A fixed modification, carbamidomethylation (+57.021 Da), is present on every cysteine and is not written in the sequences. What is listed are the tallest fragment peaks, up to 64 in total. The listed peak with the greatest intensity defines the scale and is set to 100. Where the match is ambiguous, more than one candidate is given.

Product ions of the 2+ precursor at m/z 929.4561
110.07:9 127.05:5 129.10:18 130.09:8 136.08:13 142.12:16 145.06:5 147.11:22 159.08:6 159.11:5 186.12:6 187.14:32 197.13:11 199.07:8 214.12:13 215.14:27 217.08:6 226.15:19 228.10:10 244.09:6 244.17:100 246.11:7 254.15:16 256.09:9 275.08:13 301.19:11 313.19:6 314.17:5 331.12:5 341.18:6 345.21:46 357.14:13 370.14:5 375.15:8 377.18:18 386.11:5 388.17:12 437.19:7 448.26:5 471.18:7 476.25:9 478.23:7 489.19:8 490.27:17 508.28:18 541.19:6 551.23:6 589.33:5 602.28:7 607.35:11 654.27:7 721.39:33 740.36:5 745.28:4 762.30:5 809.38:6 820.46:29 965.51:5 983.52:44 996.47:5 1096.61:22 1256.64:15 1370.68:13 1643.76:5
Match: ITGSENCLYVNVYTPK
ID confidence: secure
Competing matches: none found
Elemental formula: C82H128N20O27S
Calculated monoisotopic mass: 1856.8979 Da
Matched intensity: 85%
Cleavages seen: 12 of 15
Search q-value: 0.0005
Organism: Spodoptera frugiperda
Neutral mass: 1856.898 Da
Order taken from the database: I1-T2, G3-E5
Labelled peaks: 127.05 -> internal GS-18, 129.10 -> y1-18, 130.09 -> y1-17, 136.08 -> imm(Y), 145.06 -> internal GS, 147.11 -> y1, 159.08 -> internal TG, 186.12 -> internal VN-28, 187.14 -> a2, 197.13 -> b2-18, 199.07 -> internal SE-18, 214.12 -> internal VN, 215.14 -> b2, 217.08 -> internal SE, 226.15 -> y2-18, 228.10 -> internal TGS-18, 244.09 -> internal EN, 244.17 -> y2, 246.11 -> internal TGS, 254.15 -> b3-18, 275.08 -> internal NC, 313.19 -> internal VNV, 331.12 -> internal SEN, 341.18 -> b4-18, 345.21 -> y3, 375.15 -> internal TGSE, 377.18 -> internal YVN, 388.17 -> internal NCL, 437.19 -> internal CLY, 476.25 -> internal YVNV, 478.23 -> internal NVYT, 490.27 -> y4-18, 508.28 -> y4, 551.23 -> internal NCLY, 589.33 -> y5-18, 602.28 -> b6, 607.35 -> y5, 721.39 -> y6, 745.28 -> b7-17, 762.30 -> b7, 820.46 -> y7, 965.51 -> y8-18, 983.52 -> y8, 1096.61 -> y9, 1256.64 -> y10, 1370.68 -> y11, 1643.76 -> y14

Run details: The study's record names Spodoptera frugiperda and Trichoplusia ni. Sample conditions: strain: Sf21; material: cells; extract: tryptic peptides, high pH reversed-phase prefractionated; method: MaxQuant Andromeda peak list, HCD FTMS. Digestion protease: trypsin. Fragment peaks have been charge-reduced to 1+ wherever their charge could be determined.